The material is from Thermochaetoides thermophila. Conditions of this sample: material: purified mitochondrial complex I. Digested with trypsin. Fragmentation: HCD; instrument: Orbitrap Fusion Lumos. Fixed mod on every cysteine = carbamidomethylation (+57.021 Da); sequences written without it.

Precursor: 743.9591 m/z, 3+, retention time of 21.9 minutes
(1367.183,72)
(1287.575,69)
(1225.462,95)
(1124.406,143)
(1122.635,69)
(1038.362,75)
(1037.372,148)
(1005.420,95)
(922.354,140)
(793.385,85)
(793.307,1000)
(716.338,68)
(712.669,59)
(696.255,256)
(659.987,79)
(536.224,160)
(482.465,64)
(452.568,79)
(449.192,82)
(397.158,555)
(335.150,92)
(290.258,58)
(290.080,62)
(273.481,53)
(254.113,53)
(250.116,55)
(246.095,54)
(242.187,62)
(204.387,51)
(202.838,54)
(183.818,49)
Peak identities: {"y2 +CR": 335.150, "y3 +N": 449.192, "y4 +S": 536.224, "y5 +C": 696.255, "y6 +P": 793.307, "y6(2+)": 397.158, "y7 +E": 922.354, "y8 +D": 1037.372, "y9 +S": 1124.406, "y10 +T": 1225.462, "b2 +IK": 242.187, "b6": 716.338, "b8 +CE": 1005.420, "b4-H2O(2+)": 250.116, "int(CE)": 290.080}
Proposed peptide: IKCDAQCETSDEPCSNCR 0.99
Modifications: only the fixed ones
Elemental formula: C83H136N28O36S4
Monoisotopic mass: 2228.8555 Da
Mass error: -0.0 ppm
Cleavages seen: 11 of 17
Observed mass: 2228.855 Da
Residues the ladder does not order: I1-K2, C3-Q6, C7-E8, C17-R18